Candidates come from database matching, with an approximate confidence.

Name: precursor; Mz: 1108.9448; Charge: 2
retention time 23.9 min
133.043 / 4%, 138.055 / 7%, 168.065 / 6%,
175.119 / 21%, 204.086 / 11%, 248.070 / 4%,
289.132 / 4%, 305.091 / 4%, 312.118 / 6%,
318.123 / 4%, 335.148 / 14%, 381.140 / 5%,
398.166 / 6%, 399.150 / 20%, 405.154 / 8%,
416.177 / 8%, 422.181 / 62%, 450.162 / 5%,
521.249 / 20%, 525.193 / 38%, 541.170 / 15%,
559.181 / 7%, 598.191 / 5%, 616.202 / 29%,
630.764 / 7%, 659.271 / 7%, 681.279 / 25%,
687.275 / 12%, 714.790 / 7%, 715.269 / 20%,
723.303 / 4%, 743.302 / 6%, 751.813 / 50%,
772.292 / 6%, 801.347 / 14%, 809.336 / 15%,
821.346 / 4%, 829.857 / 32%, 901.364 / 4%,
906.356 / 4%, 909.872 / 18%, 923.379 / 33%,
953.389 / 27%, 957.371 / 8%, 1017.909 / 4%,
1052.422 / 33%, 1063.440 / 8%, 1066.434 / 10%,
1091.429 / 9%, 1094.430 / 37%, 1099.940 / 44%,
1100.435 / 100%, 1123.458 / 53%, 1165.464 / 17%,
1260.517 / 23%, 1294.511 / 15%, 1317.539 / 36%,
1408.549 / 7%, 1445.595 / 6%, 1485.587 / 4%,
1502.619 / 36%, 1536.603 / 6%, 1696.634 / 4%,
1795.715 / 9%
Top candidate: [Gln->pyro-Glu]-QAESC[Carbamidomethyl]GVGQGHAENQC[Carbamidomethyl]VSC[Carbamidomethyl]R, probability 99%
Modifications: cyclisation to pyroglutamate on the N-terminus, carbamidomethylation on C5, carbamidomethylation on C16 and carbamidomethylation on C19
Precursor error: -1.9 ppm
From protein: Signal peptide, CUB and EGF-like domain-containing protein 2 (SCUBE2, Q9NQ36)
Position in protein: 623-642
Organism: Homo sapiens
Observed mass: 2215.875 Da
Residues whose order the peaks leave open: Q1-A2
Fragment ions: imm(C(cam)) 133.043 | y1 175.119 | int. SC[Carbamidomethyl] 248.070 | int. SC[Carbamidomethyl]G 305.091 | b3 312.118 | y2-NH3 318.123 | y2 335.148 | b4-H2O 381.140 | b4 399.150 | y3-NH3 405.154 | y3 422.181 | y4 521.249 | b5-H2O 541.170 | b5 559.181 | b6-H2O 598.191 | b6 616.202 | y10^2+ 630.764 | y11^2+ 659.271 | y5 681.279 | a7 687.275 | y12-NH3^2+ 714.790 | b7 715.269 | y12^2+ 723.303 | y13-NH3^2+ 743.302 | y13^2+ 751.813 | b8 772.292 | y14^2+ 801.347 | y6 809.336 | y15-NH3^2+ 821.346 | y15^2+ 829.857 | y16-NH3^2+ 901.364 | y7-NH3 906.356 | y16^2+ 909.872 | y7 923.379 | y17^2+ 953.389 | b10 957.371 | y18^2+ 1017.909 | y8 1052.422 | a11 1066.434 | b11 1094.430 | prec-H2O^2+ 1099.940 | prec-NH3^2+ 1100.435 | y9 1123.458 | b12 1165.464 | y10 1260.517 | b13 1294.511 | y11 1317.539 | b14 1408.549 | y12 1445.595 | y13-NH3 1485.587 | y13 1502.619 | b15 1536.603 | b16 1696.634 | b17 1795.715

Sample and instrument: The sample was sourced from Homo sapiens. The sample: method: strong cation exchange fractionation; extract: strong cation exchange peptide fraction; fraction: SCX fraction 3. Peptides were produced with trypsin as the protease. MS2 fragmentation method: HCD.